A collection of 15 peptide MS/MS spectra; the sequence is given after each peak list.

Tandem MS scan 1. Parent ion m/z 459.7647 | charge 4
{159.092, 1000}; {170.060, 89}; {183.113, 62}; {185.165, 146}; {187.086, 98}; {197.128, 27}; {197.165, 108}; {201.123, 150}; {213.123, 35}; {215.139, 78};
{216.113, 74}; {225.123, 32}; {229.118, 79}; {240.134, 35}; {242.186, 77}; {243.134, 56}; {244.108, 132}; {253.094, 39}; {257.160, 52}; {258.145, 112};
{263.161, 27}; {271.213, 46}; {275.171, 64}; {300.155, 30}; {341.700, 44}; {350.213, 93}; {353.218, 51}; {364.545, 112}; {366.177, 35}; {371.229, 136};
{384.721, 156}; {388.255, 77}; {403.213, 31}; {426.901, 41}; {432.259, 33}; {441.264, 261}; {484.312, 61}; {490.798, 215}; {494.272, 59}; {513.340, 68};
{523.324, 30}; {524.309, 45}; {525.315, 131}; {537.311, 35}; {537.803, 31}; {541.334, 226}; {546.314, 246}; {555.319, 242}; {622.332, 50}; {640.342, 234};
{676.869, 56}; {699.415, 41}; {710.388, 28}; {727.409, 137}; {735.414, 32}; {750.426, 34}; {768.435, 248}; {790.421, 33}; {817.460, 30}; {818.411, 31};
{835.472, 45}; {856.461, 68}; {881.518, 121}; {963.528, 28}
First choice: KIELGWEVIKDHLQK - firm
Chemical formula: C85H138N22O23
Precursor error: -0.4 ppm
Protein match: Serine-protein kinase ATM (ATM, Q13315)
Fragment matches: 275.171: y2 | 388.255: y3 | 525.315: y4 | 263.161: y4++ | 640.342: y5 | 768.435: y6 | 384.721: y6++ | 881.518: y7 | 441.264: y7++ | 490.798: y8++ | 555.319: y9++ | 676.869: y11++ | 242.186: b2 | 371.229: b3 | 484.312: b4 | 541.334: b5 | 727.409: b6 | 856.461: b7 | 257.160: y2-H2O | 258.145: y2-NH3 | 622.332: y5-H2O | 750.426: y6-H2O | 432.259: y7-H2O++ | 546.314: y9-H2O++ | 353.218: b3-H2O | 523.324: b5-H2O | 524.309: b5-NH3 | 710.388: b6-NH3 | 513.340: a5 | 699.415: a6 | 201.123: internal EV-CO | 215.139: internal IE-CO | 216.113: internal GW-CO | 225.123: internal IE-H2O | 229.118: internal EV | 243.134: internal IE | 244.108: internal GW | 253.094: internal DH | 300.155: internal ELG | 366.177: internal DHL | 494.272: internal IKDH | 159.092: imm W

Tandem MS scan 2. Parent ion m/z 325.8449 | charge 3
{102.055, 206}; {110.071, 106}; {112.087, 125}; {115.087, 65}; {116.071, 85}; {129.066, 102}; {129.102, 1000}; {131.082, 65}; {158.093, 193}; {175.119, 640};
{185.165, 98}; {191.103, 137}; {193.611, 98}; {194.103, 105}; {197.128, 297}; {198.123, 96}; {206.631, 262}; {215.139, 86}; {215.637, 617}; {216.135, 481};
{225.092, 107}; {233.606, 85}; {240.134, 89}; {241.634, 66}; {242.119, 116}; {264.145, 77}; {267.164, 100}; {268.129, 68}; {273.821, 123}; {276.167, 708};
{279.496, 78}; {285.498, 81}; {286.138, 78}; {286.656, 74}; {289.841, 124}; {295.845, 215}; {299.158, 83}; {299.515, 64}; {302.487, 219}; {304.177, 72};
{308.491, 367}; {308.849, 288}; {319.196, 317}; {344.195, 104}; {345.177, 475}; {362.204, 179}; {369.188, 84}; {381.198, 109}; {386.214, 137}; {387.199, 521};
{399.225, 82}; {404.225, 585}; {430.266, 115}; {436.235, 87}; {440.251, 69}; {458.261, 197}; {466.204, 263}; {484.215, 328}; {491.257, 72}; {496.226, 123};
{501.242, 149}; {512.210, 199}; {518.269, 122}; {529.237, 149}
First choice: SKEINQTR - firm
Chemical formula: C39H70N14O15
Precursor error: -1.7 ppm
Protein match: DNA repair protein RAD50 (RAD50, Q92878)
Fragment matches: 175.119: y1 | 276.167: y2 | 404.225: y3 | 518.269: y4 | 216.135: b2 | 345.177: b3 | 458.261: b4 | 286.656: b5++ | 158.093: y1-NH3 | 386.214: y3-H2O | 387.199: y3-NH3 | 193.611: y3-H2O++ | 194.103: y3-NH3++ | 501.242: y4-NH3 | 436.235: y7-NH3++ | 198.123: b2-H2O | 440.251: b4-H2O | 430.266: a4 | 102.055: imm E | 112.087: imm R-NH3

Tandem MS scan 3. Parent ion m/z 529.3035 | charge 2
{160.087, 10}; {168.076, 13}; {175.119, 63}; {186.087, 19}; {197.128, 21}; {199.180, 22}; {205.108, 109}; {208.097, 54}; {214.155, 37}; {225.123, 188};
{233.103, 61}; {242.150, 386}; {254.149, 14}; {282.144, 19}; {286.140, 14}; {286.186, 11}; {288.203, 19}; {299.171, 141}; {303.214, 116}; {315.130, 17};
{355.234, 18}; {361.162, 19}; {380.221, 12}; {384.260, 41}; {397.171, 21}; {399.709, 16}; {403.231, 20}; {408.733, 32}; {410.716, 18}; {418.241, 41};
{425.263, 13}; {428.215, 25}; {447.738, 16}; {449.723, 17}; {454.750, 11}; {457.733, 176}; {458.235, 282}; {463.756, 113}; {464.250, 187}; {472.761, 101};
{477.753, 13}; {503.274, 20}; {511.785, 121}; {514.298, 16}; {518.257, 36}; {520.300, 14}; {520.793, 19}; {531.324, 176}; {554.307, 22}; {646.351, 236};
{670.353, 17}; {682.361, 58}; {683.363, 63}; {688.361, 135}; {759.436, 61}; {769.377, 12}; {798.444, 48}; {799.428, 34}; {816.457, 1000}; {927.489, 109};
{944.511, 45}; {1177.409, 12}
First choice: LQGVEEVKR - firm
Chemical formula: C45H80N14O15
Precursor error: -0.3 ppm
Protein match: Protein-cysteine N-palmitoyltransferase HHAT (HHAT, Q5VTY9)
Fragment matches: 175.119: y1 | 303.214: y2 | 531.324: y4 | 759.436: y6 | 380.221: y6++ | 816.457: y7 | 408.733: y7++ | 944.511: y8 | 472.761: y8++ | 242.150: b2 | 299.171: b3 | 286.186: y2-NH3 | 514.298: y4-NH3 | 798.444: y7-H2O | 799.428: y7-NH3 | 927.489: y8-NH3 | 463.756: y8-H2O++ | 464.250: y8-NH3++ | 225.123: b2-NH3 | 282.144: b3-NH3 | 214.155: a2 | 520.300: p-H2O++ | 520.793: p-NH3++ | 186.087: internal QG | 286.140: internal GVE

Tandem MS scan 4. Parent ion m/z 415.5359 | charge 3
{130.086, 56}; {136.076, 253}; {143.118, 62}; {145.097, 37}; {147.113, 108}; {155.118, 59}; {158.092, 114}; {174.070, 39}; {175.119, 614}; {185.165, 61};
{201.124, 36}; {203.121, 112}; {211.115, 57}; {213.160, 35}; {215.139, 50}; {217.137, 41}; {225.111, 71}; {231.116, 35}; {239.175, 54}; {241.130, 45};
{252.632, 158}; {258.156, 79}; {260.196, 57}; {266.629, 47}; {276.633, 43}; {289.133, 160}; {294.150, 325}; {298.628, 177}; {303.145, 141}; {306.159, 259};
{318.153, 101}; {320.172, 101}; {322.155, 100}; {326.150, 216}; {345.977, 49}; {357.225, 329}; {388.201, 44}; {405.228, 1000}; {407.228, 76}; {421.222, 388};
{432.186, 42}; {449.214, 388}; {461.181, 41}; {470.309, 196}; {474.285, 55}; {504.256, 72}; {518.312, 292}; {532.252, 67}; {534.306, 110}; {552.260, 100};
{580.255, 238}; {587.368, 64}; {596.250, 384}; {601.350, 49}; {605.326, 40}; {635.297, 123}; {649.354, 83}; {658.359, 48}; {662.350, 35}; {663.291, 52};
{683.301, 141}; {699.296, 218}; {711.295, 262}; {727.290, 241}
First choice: YREM[+15.9949]MIVMR - firm
Chemical formula: C52H89N15O14S3
Precursor error: -1.4 ppm
Protein match: DNA repair protein RAD50 (RAD50, Q92878)
Fragment matches: 175.119: y1 | 306.159: y2 | 405.228: y3 | 518.312: y4 | 649.354: y5 | 320.172: b2 | 449.214: b3 | 225.111: b3++ | 596.250: b4 | 298.628: b4++ | 727.290: b5 | 158.092: y1-NH3 | 289.133: y2-NH3 | 388.201: y3-NH3 | 303.145: b2-NH3 | 432.186: b3-NH3 | 532.252: b4-CH4SO | 663.291: b5-CH4SO | 421.222: a3 | 699.296: a5 | 185.165: internal IV-CO | 203.121: internal VM-CO | 213.160: internal IV | 231.116: internal VM | 136.076: imm Y

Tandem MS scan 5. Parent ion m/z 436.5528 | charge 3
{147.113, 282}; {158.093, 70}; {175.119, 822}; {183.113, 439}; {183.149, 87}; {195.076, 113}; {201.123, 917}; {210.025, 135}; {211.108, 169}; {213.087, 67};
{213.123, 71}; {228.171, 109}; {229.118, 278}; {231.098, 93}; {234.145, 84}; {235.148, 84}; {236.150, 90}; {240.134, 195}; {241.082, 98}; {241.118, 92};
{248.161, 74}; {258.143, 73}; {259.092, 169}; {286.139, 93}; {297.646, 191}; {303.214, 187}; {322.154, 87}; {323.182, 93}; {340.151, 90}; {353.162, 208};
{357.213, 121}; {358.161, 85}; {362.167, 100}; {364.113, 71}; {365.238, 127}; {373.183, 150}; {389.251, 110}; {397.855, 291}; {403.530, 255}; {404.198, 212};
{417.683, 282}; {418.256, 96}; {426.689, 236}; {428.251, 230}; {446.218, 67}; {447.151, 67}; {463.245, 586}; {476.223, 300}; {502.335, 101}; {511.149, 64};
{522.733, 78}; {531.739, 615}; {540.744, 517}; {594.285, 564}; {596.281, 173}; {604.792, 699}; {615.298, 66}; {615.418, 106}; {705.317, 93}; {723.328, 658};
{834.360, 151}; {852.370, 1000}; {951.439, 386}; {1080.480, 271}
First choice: VKEVEEMC[+57.0215]KR - firm
Chemical formula: C53H94N16O18S2
Precursor error: -0.6 ppm
Protein match: Serine-protein kinase ATM (ATM, Q13315)
Fragment matches: 175.119: y1 | 303.214: y2 | 463.245: y3 | 594.285: y4 | 297.646: y4++ | 723.328: y5 | 362.167: y5++ | 852.370: y6 | 426.689: y6++ | 951.439: y7 | 476.223: y7++ | 1080.480: y8 | 540.744: y8++ | 604.792: y9++ | 403.530: y9+++ | 228.171: b2 | 357.213: b3 | 158.093: y1-NH3 | 446.218: y3-NH3 | 705.317: y5-H2O | 353.162: y5-H2O++ | 834.360: y6-H2O | 417.683: y6-H2O++ | 531.739: y8-H2O++ | 596.281: y9-NH3++ | 201.123: internal EV-CO | 211.108: internal EV-H2O | 229.118: internal EV | 231.098: internal EE-CO | 240.134: internal KE-H2O | 241.082: internal EE-H2O | 258.143: internal KE | 259.092: internal EE | 340.151: internal EVE-H2O | 358.161: internal EVE

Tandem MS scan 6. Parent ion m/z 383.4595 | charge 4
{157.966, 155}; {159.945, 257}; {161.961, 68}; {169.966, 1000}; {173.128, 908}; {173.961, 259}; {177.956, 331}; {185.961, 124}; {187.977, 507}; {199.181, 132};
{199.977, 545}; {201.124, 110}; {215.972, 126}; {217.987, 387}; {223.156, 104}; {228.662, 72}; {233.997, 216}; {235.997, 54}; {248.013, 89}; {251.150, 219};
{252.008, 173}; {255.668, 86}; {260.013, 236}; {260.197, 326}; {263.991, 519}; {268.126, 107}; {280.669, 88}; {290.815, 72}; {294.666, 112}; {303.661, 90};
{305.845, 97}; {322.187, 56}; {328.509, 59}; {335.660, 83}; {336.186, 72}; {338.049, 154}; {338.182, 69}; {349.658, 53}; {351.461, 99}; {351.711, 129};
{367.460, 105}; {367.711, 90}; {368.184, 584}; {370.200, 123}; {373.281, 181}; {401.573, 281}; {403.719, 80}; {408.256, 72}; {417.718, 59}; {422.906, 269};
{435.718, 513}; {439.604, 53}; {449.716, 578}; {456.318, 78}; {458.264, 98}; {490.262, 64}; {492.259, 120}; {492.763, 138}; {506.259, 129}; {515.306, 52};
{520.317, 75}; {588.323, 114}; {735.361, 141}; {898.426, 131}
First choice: SLHLHM[+15.9949]YLM[+15.9949]LLK - firm
Chemical formula: C70H115N17O17S2
Precursor error: -0.6 ppm
Protein match: Serine-protein kinase ATM (ATM, Q13315)
Fragment matches: 260.197: y2 | 373.281: y3 | 520.317: y4 | 201.124: b2 | 338.182: b3 | 588.323: b5 | 294.666: b5++ | 735.361: b6 | 368.184: b6++ | 898.426: b7 | 449.716: b7++ | 506.259: b8++ | 456.318: y4-CH4SO | 173.128: a2 | 367.460: p-CH4SO++++ | 367.711: p-CH4SO++++ isotope

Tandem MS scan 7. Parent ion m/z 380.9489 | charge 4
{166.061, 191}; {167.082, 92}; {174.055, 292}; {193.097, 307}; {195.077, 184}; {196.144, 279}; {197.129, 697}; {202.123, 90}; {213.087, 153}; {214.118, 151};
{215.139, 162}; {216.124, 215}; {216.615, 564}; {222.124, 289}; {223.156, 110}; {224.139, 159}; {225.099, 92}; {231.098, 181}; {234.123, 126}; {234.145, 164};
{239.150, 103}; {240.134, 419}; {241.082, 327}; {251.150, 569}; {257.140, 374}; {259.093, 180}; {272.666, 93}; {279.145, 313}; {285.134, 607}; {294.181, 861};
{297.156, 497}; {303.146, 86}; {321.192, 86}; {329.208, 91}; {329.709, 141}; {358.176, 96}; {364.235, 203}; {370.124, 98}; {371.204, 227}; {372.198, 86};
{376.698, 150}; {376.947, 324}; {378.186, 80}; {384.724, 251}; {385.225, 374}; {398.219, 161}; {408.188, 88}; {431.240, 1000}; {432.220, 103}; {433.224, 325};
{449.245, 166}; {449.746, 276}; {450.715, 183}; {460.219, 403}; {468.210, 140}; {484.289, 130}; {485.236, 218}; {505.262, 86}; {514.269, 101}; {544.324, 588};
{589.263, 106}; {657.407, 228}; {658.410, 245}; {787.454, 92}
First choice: QKGYEEEIIHFK - good
Chemical formula: C70H105N17O21
Precursor error: -0.4 ppm
Protein match: DNA repair protein RAD50 (RAD50, Q92878)
Fragment matches: 294.181: y2 | 431.240: y3 | 216.124: y3++ | 544.324: y4 | 272.666: y4++ | 657.407: y5 | 329.208: y5++ | 384.724: y6-H2O++ | 449.245: y7-H2O++ | 239.150: b2-H2O | 240.134: b2-NH3 | 297.156: b3-NH3 | 460.219: b4-NH3 | 589.263: b5-NH3 | 364.235: internal IIH | 398.219: internal IHF

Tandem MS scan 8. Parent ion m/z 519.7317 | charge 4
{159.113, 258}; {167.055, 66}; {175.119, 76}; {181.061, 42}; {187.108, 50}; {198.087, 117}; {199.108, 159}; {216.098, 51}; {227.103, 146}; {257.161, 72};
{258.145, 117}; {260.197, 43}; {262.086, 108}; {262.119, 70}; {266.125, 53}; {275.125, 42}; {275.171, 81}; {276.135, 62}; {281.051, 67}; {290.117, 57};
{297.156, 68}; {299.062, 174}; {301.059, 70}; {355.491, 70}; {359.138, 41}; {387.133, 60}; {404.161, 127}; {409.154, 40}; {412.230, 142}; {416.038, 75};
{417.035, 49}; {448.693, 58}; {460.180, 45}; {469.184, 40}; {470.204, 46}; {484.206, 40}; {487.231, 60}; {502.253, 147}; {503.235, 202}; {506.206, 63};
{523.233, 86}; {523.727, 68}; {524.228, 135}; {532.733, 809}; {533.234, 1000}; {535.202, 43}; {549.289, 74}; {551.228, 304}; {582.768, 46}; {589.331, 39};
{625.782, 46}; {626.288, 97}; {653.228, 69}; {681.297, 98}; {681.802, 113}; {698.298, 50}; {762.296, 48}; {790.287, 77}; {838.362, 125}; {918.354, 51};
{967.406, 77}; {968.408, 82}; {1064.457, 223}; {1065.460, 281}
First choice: AAM[+15.9949]NFFQSVPEC[+57.0215]EHHQK - firm
Chemical formula: C89H130N26O28S2
Precursor error: -0.6 ppm
Protein match: Serine-protein kinase ATM (ATM, Q13315)
Fragment matches: 275.171: y2 | 412.230: y3 | 549.289: y4 | 838.362: y6 | 967.406: y7 | 484.206: y7++ | 1064.457: y8 | 532.733: y8++ | 355.491: y8+++ | 625.782: y10++ | 290.117: b3 | 404.161: b4 | 551.228: b5 | 698.298: b6 | 257.161: y2-H2O | 258.145: y2-NH3 | 523.727: y8-H2O++ | 681.297: y11-NH3++ | 387.133: b4-NH3 | 487.231: b5-CH4SO | 262.119: a3 | 523.233: a5 | 409.154: internal M[+15.9949]NF | 533.234: y8++ isotope | 681.802: y11-NH3++ isotope | 968.408: y7 isotope | 1065.460: y8 isotope

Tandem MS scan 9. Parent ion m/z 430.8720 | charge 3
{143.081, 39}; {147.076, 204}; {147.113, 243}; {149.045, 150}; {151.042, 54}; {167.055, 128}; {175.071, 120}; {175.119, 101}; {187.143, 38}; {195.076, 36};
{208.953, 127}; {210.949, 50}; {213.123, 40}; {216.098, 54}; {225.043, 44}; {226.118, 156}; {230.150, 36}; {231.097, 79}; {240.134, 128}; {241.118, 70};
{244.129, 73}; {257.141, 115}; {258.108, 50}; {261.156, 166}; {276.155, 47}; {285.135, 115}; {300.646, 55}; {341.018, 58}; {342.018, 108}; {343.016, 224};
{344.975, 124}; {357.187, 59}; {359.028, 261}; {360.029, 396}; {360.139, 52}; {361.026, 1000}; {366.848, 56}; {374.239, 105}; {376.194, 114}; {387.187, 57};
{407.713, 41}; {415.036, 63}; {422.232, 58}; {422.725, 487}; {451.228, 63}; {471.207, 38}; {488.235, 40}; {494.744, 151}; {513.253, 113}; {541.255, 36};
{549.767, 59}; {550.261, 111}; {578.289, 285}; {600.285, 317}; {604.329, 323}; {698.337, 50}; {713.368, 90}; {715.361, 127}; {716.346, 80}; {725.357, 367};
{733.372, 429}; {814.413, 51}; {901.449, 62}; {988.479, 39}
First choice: SSQSSTLSHSNR - firm
Chemical formula: C49H83N19O22
Precursor error: -1.4 ppm
Protein match: Plakophilin-1 (PKP1, Q13835)
Fragment matches: 175.119: y1 | 376.194: y3 | 513.253: y4 | 600.285: y5 | 300.646: y5++ | 713.368: y6 | 357.187: y6++ | 814.413: y7 | 407.713: y7++ | 901.449: y8 | 451.228: y8++ | 988.479: y9 | 494.744: y9++ | 175.071: b2 | 549.767: y10-H2O++ | 550.261: y10-NH3++ | 147.076: a2

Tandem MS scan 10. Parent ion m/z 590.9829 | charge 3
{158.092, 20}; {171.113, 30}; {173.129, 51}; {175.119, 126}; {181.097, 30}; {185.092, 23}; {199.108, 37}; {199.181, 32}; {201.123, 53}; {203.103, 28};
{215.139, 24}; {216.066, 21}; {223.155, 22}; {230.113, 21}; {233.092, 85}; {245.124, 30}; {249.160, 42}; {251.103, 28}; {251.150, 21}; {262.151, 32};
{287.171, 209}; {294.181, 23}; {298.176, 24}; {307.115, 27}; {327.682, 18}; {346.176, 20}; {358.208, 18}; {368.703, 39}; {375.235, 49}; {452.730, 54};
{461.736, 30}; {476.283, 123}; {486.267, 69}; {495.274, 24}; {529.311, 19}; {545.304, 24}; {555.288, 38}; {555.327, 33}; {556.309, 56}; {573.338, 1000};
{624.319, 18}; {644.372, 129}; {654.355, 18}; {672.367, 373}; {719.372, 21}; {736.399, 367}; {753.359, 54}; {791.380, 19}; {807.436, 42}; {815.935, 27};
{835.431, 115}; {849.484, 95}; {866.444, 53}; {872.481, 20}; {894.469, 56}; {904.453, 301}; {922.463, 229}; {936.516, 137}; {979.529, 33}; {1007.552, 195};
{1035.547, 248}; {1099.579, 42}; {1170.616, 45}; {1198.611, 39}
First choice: RSLESVYSLYPTLSR - firm
Chemical formula: C79H127N21O25
Precursor error: -2.4 ppm
Protein match: Serine-protein kinase ATM (ATM, Q13315)
Fragment matches: 175.119: y1 | 262.151: y2 | 375.235: y3 | 476.283: y4 | 573.338: y5 | 287.171: y5++ | 736.399: y6 | 368.703: y6++ | 849.484: y7 | 936.516: y8 | 1099.579: y9 | 486.267: b4 | 672.367: b6 | 835.431: b7 | 922.463: b8 | 461.736: b8++ | 1035.547: b9 | 1198.611: b10 | 158.092: y1-NH3 | 245.124: y2-NH3 | 358.208: y3-NH3 | 555.327: y5-H2O | 556.309: y5-NH3 | 719.372: y6-NH3 | 555.288: b5-H2O | 654.355: b6-H2O | 327.682: b6-H2O++ | 904.453: b8-H2O | 452.730: b8-H2O++ | 644.372: a6 | 807.436: a7 | 894.469: a8 | 1007.552: a9 | 1170.616: a10 | 171.113: internal PT-CO | 173.129: internal SL-CO | 181.097: internal PT-H2O | 199.108: internal PT | 201.123: internal SL | 215.139: internal TL | 233.092: internal YS-H2O | 251.103: internal YS

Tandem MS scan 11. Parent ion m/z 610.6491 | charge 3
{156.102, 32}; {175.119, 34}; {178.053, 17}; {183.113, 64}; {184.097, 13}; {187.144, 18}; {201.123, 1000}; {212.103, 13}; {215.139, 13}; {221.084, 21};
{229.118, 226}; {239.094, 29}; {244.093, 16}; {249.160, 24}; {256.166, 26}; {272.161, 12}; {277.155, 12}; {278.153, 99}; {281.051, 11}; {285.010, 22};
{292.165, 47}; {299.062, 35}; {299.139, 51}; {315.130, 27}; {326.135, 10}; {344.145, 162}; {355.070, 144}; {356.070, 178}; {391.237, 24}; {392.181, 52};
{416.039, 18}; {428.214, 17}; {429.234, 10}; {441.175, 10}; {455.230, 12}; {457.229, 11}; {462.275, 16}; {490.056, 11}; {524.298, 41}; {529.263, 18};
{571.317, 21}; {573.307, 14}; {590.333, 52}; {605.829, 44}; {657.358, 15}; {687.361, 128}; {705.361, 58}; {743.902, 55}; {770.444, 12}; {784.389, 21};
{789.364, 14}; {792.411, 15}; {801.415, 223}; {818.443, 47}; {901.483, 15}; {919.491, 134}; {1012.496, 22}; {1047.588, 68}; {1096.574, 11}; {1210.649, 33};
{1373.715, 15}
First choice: DLDIYYKTLDQAIMK - firm
Chemical formula: C83H132N18O26S
Precursor error: -1.4 ppm
Protein match: DNA repair protein RAD50 (RAD50, Q92878)
Fragment matches: 278.153: y2 | 391.237: y3 | 462.275: y4 | 590.333: y5 | 705.361: y6 | 818.443: y7 | 919.491: y8 | 1047.588: y9 | 524.298: y9++ | 1210.649: y10 | 605.829: y10++ | 1373.715: y11 | 687.361: y11++ | 743.902: y12++ | 801.415: y13++ | 229.118: b2 | 344.145: b3 | 457.229: b4 | 1012.496: b8 | 573.307: y5-NH3 | 901.483: y8-H2O | 792.411: y13-H2O++ | 326.135: b3-H2O | 201.123: a2 | 429.234: a4 | 187.144: internal TL-CO | 215.139: internal TL | 244.093: internal DQ | 249.160: internal IY-CO | 277.155: internal IY | 292.165: internal YK | 315.130: internal DQA | 392.181: internal DIY | 428.214: internal LDQA | 455.230: internal YYK

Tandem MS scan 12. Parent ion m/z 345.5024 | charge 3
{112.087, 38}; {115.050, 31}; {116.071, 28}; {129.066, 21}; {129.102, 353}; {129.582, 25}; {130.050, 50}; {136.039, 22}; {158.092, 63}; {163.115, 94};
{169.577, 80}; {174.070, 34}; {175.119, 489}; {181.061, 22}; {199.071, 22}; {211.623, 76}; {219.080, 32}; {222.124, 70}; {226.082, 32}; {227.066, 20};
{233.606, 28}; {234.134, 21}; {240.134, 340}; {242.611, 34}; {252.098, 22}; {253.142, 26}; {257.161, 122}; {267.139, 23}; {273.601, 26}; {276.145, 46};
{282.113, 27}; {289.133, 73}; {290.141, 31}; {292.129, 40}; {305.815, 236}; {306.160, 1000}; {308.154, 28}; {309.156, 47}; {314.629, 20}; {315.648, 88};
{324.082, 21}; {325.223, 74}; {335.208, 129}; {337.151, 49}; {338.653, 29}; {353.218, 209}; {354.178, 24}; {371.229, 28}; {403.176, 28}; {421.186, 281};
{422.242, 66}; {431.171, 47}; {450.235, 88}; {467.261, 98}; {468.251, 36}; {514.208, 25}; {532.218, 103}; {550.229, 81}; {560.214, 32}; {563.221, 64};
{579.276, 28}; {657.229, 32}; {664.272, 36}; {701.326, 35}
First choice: EKINEDMR - firm
Chemical formula: C41H71N13O16S
Precursor error: -0.8 ppm
Protein match: DNA repair protein RAD50 (RAD50, Q92878)
Fragment matches: 175.119: y1 | 306.160: y2 | 421.186: y3 | 550.229: y4 | 664.272: y5 | 371.229: b3 | 158.092: y1-NH3 | 289.133: y2-NH3 | 403.176: y3-H2O | 532.218: y4-H2O | 240.134: b2-H2O | 353.218: b3-H2O | 467.261: b4-H2O | 234.134: b4-H2O++ | 112.087: imm R-NH3

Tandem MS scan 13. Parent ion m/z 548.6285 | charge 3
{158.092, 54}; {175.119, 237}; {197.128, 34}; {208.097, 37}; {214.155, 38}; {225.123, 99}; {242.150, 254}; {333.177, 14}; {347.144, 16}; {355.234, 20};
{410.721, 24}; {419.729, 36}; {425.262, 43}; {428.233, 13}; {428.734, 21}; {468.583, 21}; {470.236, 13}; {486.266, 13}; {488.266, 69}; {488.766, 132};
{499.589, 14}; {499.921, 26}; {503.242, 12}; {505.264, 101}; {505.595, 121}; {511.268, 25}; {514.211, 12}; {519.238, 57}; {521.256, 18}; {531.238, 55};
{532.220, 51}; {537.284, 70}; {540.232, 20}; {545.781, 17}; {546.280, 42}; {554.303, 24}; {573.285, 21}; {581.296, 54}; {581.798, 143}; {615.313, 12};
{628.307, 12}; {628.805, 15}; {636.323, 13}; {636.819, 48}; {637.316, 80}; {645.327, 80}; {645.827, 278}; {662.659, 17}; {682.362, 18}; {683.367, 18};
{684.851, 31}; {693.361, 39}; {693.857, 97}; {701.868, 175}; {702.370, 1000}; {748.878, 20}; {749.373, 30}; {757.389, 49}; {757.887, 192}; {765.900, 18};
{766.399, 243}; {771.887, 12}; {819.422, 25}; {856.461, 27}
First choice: LQLQADRHQEHIR - firm
Chemical formula: C69H114N26O21
Precursor error: -0.9 ppm
Protein match: DNA repair protein RAD50 (RAD50, Q92878)
Fragment matches: 175.119: y1 | 425.262: y3 | 554.303: y4 | 682.362: y5 | 819.422: y6 | 488.266: y7++ | 581.296: y9++ | 645.327: y10++ | 701.868: y11++ | 765.900: y12++ | 242.150: b2 | 355.234: b3 | 158.092: y1-NH3 | 636.323: y10-H2O++ | 636.819: y10-NH3++ | 693.361: y11-NH3++ | 757.389: y12-NH3++ | 225.123: b2-NH3 | 214.155: a2

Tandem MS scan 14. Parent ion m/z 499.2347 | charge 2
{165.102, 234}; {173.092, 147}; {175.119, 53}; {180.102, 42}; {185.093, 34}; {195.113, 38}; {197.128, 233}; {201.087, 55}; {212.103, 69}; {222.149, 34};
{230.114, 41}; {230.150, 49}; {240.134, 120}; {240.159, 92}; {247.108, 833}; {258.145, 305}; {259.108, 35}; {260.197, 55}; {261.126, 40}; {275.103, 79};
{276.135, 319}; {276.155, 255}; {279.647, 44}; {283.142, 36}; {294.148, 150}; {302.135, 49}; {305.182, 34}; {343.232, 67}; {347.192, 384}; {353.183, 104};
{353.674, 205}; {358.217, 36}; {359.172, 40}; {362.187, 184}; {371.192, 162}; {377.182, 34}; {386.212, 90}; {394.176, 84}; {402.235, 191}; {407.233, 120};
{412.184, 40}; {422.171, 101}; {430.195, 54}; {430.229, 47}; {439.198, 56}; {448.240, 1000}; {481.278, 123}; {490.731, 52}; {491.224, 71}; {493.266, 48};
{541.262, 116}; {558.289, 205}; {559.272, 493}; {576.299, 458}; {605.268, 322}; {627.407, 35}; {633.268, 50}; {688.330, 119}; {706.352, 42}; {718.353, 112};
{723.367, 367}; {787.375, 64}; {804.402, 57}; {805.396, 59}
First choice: [-17.0265]-QYFQTAEK - firm
Chemical formula: C46H64N10O15
Precursor error: -0.4 ppm
Protein match: Double-strand break repair protein MRE11 (MRE11, P49959)
Fragment matches: 276.155: y2 | 347.192: y3 | 448.240: y4 | 576.299: y5 | 723.367: y6 | 362.187: y6++ | 275.103: b2 | 422.171: b3 | 258.145: y2-H2O | 430.229: y4-H2O | 558.289: y5-H2O | 559.272: y5-NH3 | 279.647: y5-H2O++ | 353.183: y6-H2O++ | 353.674: y6-NH3++ | 633.268: b5-H2O | 247.108: a2 | 394.176: a3 | 173.092: internal TA | 201.087: internal AE | 212.103: internal QT-H2O | 230.114: internal QT | 276.135: internal FQ | 302.135: internal TAE | 359.172: internal FQT-H2O | 377.182: internal FQT | 430.195: internal QTAE | 439.198: internal YFQ

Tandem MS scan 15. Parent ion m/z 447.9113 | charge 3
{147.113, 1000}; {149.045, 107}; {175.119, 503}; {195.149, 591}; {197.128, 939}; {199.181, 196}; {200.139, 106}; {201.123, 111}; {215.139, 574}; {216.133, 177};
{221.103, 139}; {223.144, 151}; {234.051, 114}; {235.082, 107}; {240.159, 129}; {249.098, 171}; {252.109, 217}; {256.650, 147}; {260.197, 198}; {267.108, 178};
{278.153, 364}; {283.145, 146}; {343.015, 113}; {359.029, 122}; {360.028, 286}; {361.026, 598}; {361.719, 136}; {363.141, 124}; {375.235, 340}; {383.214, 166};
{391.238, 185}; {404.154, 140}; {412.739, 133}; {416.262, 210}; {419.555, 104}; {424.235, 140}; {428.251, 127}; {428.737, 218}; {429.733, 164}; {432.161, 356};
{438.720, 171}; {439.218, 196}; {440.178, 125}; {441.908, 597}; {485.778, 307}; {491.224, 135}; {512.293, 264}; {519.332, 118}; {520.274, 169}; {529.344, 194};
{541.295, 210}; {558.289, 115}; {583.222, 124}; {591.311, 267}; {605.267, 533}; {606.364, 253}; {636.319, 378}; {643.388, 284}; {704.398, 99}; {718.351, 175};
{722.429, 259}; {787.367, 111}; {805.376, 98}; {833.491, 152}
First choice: EIEHNLSKIMK - firm
Chemical formula: C58H100N16O18S
Precursor error: -0.1 ppm
Protein match: DNA repair protein RAD50 (RAD50, Q92878)
Fragment matches: 147.113: y1 | 278.153: y2 | 391.238: y3 | 519.332: y4 | 606.364: y5 | 833.491: y7 | 485.778: y8++ | 541.295: y9-H2O++ | 491.224: b4-H2O | 605.267: b5-H2O | 718.351: b6-H2O | 805.376: b7-H2O | 215.139: a2 | 441.908: p-H2O+++

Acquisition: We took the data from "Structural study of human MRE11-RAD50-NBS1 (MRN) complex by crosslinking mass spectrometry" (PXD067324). The origin of the sample is Homo sapiens. Crosslinking mass spectrometry of purified recombinant human MRE11-RAD50-NBS1 (MRN) complex bound to DNA in the presence of ATM, to support cryo-EM structural models of DNA end sensing. One crosslinked gel sample was injected twice with two stepped collision energy settings. Digestion of the proteins employed trypsin. The data come from Orbitrap Exploris 480. Fragment peaks have been charge-reduced to 1+ wherever their charge could be determined.